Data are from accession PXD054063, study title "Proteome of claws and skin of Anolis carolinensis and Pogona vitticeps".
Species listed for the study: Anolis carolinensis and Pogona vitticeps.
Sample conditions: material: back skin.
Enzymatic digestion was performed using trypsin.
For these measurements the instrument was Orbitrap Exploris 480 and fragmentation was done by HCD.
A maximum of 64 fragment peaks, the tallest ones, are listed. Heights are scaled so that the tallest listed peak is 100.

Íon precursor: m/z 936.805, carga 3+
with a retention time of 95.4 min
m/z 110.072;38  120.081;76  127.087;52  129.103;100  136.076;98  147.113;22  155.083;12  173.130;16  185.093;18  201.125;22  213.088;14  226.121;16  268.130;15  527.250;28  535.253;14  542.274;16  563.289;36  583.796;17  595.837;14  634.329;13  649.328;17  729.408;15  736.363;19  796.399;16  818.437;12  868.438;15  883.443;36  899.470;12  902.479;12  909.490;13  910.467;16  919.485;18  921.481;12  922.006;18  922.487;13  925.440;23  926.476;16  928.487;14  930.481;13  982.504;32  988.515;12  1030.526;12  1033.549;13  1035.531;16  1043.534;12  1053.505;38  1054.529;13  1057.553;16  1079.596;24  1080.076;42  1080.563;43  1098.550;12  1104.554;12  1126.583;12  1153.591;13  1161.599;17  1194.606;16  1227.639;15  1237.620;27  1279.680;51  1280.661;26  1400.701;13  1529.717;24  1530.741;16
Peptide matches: no reliable match